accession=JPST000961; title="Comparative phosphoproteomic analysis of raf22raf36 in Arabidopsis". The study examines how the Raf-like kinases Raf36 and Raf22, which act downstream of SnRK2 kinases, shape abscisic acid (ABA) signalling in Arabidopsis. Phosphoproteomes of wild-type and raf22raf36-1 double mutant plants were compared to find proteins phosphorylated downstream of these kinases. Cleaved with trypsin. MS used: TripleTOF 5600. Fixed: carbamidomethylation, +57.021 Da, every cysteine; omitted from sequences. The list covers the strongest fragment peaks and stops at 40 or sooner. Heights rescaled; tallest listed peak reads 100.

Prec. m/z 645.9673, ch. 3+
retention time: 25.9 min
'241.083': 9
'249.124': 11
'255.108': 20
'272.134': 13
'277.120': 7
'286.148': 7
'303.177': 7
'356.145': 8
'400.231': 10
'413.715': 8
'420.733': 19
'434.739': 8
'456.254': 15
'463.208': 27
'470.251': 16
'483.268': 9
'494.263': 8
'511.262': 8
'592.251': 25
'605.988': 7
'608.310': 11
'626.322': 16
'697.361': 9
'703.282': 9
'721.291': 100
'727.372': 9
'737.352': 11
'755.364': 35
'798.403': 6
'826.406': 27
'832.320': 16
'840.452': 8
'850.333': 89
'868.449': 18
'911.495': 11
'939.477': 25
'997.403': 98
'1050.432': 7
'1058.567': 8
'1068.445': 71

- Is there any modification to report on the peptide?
  None.

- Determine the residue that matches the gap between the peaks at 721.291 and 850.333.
  It works out to 129.042, which fits glutamate (E) (residue mass 129.043).

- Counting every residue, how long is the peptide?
  Number of residues: 15.

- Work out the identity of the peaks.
  int(FE-CO) (249.124); b2-NH3 (255.108); b2 (272.134); int(FE) (277.120); y2-NH3 (286.148); y2 (303.177); int(PEE) (356.145); b3 (400.231); y3 (463.208); b8 2+ (470.251); y4 (592.251); b10 2+ (608.310); b5 (626.322); y5-H2O (703.282); y5 (721.291); a6 (727.372); b12 2+ (737.352); b6 (755.364); y6-H2O (832.320); a7 (840.452); y6 (850.333); b7 (868.449); a8 (911.495); b8 (939.477); y7 (997.403); y8-H2O (1050.432); y8 (1068.445)

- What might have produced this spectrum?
  DRKPEEIAFEEECQR [99%]

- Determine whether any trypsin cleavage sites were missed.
  No cut occurred after R2, so the count is 1.